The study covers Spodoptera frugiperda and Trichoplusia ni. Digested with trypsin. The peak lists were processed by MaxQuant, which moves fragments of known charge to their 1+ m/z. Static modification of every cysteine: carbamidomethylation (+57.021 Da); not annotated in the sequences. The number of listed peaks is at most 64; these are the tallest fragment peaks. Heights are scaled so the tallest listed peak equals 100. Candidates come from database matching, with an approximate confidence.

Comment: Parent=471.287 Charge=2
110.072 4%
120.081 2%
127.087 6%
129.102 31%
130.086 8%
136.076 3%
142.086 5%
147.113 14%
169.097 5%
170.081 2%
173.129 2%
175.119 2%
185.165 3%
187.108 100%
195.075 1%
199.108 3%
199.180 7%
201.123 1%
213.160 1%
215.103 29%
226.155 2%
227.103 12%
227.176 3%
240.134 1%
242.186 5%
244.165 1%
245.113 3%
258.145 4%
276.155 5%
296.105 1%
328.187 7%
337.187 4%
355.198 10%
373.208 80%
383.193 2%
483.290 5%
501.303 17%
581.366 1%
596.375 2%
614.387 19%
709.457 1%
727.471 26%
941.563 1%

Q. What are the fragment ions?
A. y1 (147.11), y2 (276.16), y3 (373.21), y4 (501.30), y5 (614.39), y6 (727.47), b2 (215.10), b3 (328.19), y1-H2O (129.10), y1-NH3 (130.09), y2-H2O (258.15), y3-H2O (355.20), y4-H2O (483.29), y5-H2O (596.38), y6-H2O (709.46), a2 (187.11), parent (941.56), VI-CO internal (185.17), PE-CO internal (199.11), IL-CO internal (199.18), VI internal (213.16), KP internal (226.16), PE internal (227.10), IL internal (227.18), LK internal (242.19)

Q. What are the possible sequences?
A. DVILKPEK [very strong]

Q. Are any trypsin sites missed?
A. Zero missed sites.